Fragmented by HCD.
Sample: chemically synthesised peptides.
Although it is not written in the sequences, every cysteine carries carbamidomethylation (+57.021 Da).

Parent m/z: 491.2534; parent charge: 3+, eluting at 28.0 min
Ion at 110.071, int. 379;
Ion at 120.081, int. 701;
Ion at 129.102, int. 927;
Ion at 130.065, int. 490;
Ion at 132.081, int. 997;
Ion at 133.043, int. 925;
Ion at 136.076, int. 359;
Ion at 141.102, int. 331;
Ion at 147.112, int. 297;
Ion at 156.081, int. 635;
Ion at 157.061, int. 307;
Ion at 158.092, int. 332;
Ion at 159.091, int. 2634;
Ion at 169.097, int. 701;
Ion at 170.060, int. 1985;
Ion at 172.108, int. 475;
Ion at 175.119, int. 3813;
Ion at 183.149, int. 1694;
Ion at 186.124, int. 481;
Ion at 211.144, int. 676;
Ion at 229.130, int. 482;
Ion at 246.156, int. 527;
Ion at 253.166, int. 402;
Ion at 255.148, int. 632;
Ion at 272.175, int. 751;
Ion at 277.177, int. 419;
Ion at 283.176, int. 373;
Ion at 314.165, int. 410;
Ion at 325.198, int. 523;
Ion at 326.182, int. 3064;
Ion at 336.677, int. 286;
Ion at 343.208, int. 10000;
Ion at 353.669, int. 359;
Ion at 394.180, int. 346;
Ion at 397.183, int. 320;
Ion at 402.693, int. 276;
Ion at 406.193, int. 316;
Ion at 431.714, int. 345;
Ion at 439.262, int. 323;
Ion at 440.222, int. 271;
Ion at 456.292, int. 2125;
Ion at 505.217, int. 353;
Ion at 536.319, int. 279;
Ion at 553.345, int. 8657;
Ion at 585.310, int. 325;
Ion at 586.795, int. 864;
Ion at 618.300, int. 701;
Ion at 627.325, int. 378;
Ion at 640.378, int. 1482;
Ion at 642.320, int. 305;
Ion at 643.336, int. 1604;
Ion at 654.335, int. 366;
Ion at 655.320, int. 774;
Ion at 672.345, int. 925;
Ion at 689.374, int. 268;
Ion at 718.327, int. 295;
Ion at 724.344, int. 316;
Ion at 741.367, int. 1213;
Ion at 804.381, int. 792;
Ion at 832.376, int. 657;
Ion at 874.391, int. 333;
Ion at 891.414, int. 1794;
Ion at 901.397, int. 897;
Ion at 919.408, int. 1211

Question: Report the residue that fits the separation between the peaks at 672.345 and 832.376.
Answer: A residue mass of 160.031, that of cysteine (C) with carbamidomethylation, matches the observed gap of 160.031.

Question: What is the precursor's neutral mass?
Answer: From (m/z − 1.00728) × 3 we get 1470.738 Da.

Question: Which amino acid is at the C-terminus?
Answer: R, arginine.

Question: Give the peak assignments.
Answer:
- 343.208: y3
- 553.345: y5
- 175.119: y1
- 326.182: y3-NH3
- 159.091: Imm-W
- 456.292: y4
- 891.414: a7
- 183.149: int(PL-CO)
- 643.336: y11^2
- 640.378: y6
- 919.408: b7
- 133.043: Imm-C(cam)
- 672.345: b5
- 901.397: b7-H2O
- 586.795: y10^2
- 804.381: a6
- 655.320: b5-NH3
- 272.175: a2
- 169.097: int(PA)
- 211.144: int(PL)
- 832.376: b6
- 246.156: y2
- 325.198: y3-H2O
- 229.130: y2-NH3
- 172.108: y3^2
- 277.177: y5^2
- 654.335: b5-H2O
- 158.092: y1-NH3
- 141.102: int(PA-CO)
- 585.310: b4
- 439.262: y4-NH3
- 336.677: b5^2
- 536.319: y5-NH3

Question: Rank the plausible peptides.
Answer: WLRESCSPLPAR - 99%

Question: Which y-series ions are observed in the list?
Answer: y1, y2, y3, y4, y5, y6, y10 and y11.

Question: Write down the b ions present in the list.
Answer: b4, b5, b6 and b7.

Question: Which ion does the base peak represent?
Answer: What appears at m/z 343.208 is y3, namely the last 3 residues (PAR), charge 1+.

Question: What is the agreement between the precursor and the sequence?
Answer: A theoretical m/z of 491.2540 puts the error at -1.2 ppm.